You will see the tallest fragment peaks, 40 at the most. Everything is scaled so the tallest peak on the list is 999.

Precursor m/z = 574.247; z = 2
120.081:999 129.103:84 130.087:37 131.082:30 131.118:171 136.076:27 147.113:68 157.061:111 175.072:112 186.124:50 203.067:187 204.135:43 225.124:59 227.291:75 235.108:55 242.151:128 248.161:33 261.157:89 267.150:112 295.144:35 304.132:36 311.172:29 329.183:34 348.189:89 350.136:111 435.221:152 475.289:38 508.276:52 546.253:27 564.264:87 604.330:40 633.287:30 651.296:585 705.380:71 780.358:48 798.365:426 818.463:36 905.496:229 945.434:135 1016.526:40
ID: SDFFSESSGGK
ID confidence: 0.99
Mods: none
Theoretical neutral mass: 1146.4829 Da
Matched intensity: 74%
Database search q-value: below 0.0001
Peaks accounted for:
  120.08 imm. F
  129.10 y1-H2O+
  130.09 y1-NH3+
  147.11 y1+
  175.07 a2+
  186.12 y2-H2O+
  203.07 b2+
  204.14 y2+
  235.11 internal FS
  261.16 y3+
  267.15 internal FF-CO
  295.14 internal FF
  348.19 y4+
  350.14 b3+
  435.22 y5+
  546.25 y6-H2O+
  564.26 y6+
  633.29 y7-H2O+
  651.30 y7+
  780.36 y8-H2O+
  798.37 y8+
  945.43 y9+

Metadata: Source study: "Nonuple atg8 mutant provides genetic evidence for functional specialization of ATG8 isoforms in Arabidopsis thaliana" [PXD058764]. The specimen is from Arabidopsis thaliana. Sample conditions: strain: Col-0; material: seedlings, 7-day-old; extract: streptavidin pull-down of biotinylated proteins, on-bead trypsin digest. The proteins underwent trypsin digestion. The instrument in this experiment was Orbitrap Exploris 480; ions were fragmented by HCD.